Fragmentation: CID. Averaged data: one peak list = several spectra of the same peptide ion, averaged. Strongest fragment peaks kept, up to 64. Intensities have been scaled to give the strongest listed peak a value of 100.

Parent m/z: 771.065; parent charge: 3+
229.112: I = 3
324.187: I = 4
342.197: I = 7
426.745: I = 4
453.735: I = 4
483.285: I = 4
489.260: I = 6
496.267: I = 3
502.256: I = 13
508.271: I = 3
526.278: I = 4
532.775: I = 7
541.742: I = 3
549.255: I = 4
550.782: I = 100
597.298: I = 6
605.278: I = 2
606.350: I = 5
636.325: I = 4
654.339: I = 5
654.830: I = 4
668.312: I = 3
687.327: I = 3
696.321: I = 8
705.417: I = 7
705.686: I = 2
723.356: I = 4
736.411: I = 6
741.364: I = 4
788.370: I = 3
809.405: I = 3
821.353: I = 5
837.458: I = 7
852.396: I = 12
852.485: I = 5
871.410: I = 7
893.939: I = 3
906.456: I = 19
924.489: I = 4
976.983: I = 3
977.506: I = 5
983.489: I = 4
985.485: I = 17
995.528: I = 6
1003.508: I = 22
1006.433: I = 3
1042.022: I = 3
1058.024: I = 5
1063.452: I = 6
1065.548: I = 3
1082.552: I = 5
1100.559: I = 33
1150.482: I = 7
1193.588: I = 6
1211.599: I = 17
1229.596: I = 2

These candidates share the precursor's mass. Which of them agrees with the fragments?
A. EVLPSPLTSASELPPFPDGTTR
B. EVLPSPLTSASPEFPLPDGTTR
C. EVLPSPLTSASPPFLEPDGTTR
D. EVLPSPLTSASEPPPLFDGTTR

D fits best.

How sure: 99%
Annotation: 229.112: b2 | 324.187: b3-H2O | 342.197: b3 | 453.735: y8(2+) | 496.267: PSPLT internal | 502.256: y9(2+) | 508.271: b5-H2O | 526.278: b5 | 549.255: y5 | 550.782: y10(2+) | 696.321: y6 | 736.411: b7 | 788.370: y15(2+) | 809.405: y7 | 837.458: b8 | 906.456: y8 | 924.489: b9 | 976.983: y19-NH3(2+) | 977.506: b10-H2O | 985.485: y19(2+) | 995.528: b10 | 1003.508: y9 | 1042.022: y20(2+) | 1082.552: b11 | 1100.559: y10 | 1193.588: b12-H2O | 1211.599: b12 | 1229.596: y11